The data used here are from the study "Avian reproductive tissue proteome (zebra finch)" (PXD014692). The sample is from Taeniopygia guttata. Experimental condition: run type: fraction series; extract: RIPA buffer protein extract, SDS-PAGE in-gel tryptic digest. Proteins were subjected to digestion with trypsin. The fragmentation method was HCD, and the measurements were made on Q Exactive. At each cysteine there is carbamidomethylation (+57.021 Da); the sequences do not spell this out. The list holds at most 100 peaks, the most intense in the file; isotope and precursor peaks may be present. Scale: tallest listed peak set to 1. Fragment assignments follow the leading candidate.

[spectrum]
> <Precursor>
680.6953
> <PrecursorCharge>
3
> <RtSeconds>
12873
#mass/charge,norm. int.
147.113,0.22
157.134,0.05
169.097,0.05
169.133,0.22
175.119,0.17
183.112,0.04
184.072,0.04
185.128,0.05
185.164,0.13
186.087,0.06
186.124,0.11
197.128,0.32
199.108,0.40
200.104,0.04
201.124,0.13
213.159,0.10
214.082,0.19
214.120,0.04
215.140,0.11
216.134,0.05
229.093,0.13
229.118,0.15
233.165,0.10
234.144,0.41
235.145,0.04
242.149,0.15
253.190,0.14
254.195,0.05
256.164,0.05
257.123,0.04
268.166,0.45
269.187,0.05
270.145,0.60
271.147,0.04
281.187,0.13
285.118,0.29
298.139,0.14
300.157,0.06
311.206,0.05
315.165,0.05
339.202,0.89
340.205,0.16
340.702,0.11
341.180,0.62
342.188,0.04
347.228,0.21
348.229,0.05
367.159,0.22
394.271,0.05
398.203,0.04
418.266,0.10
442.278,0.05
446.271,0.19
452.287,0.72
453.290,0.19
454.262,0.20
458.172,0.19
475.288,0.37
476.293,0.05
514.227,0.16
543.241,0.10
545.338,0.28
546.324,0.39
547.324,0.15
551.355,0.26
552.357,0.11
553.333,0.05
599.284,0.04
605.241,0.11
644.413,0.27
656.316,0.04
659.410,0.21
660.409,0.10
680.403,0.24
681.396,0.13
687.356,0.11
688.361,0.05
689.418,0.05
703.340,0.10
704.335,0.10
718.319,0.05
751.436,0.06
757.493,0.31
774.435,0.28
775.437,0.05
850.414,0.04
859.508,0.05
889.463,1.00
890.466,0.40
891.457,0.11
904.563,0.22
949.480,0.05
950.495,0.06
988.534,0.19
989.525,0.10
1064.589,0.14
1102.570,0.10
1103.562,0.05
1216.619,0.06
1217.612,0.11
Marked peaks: 147.11 [y1+]; 199.11 [b2+]; 200.10 [internal AGA]; 201.12 [y4-NH3++]; 214.12 [internal AAA]; 216.13 [y2-H2O+]; 234.14 [y2+]; 235.15 [y2+ 13C]; 242.15 [a3+]; 256.16 [internal AAL]; 257.12 [internal AAN]; 270.15 [b3+]; 271.15 [b3+ 13C]; 300.16 [internal VEA]; 341.18 [b4+]; 347.23 [y3+]; 348.23 [y3+ 13C]; 418.27 [y4+]; 454.26 [b5+]; 475.29 [y5+]; 476.29 [y5+ 13C]; 546.32 [y6+]; 547.32 [y6+ 13C]; 553.33 [b6+]; 659.41 [y7+]; 660.41 [y7+ 13C]; 774.44 [y8+]; 775.44 [y8+ 13C]; 889.46 [y9+]; 890.47 [y9+ 13C]; 988.53 [y10+]; 1102.57 [y11+]; 1216.62 [y12+]
Proposed peptide: [Formyl]-VAAALVEAANNVDDLAGALSK (good, 90%)
Chemical formula: C87H146N24O32
Theoretical neutral mass: 2039.0535 Da
Precursor error: +5.2 ppm
Share of listed intensity explained: 41%
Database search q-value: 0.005
Order not shown by the fragments: V1-A2, E7-A9